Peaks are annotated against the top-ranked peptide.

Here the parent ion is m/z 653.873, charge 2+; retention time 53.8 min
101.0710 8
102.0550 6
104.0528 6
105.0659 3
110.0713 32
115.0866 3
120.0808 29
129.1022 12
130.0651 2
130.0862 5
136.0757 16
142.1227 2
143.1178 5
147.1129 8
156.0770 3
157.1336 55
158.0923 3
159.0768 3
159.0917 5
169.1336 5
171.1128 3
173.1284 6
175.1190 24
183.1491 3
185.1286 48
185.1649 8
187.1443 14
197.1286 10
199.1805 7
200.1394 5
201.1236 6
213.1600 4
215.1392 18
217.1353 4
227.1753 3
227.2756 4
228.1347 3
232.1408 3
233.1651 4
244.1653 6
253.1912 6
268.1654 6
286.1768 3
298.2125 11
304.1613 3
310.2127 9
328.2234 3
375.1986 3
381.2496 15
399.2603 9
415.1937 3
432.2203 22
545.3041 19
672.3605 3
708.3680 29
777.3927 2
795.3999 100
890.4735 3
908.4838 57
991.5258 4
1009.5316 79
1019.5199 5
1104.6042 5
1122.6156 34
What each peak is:
mz,ion
795.3999,y_7
1009.5316,y_9
908.4838,y_8
157.1336,a_2
185.1286,b_2
1122.6156,y_10
708.3680,y_6
175.1190,y_1
432.2203,y_4
545.3041,y_5
215.1392,int(LT)
136.0757,imm. Y
381.2496,b_4-H2O
187.1443,int(LT-CO)
298.2125,b_3
197.1286,int(LT-H2O)
399.2603,b_4
310.2127,int(LLT-H2O)
199.1805,int(LL-CO)
102.0550,imm. E
173.1284,int(LS-CO)
201.1236,int(LS)
1104.6042,y_10-H2O
143.1178,int(LG-CO)
991.5258,y_9-H2O
375.1986,y_3
158.0923,y_1-NH3
227.1753,int(LL)
328.2234,int(LLT)
415.1937,y_4-NH3
171.1128,int(LG)
890.4735,y_8-H2O
304.1613,y_2
777.3927,y_7-H2O
Call: ALLTLSYLGAER (0.99)
Modified residues: none
Molecular formula: C59H99N15O18
Bond coverage: 10 of 11
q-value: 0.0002
Measured neutral mass: 1305.731 Da
Order not shown by the fragments: A1-L2

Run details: Proteins were digested with trypsin. MS/MS fragmentation: HCD.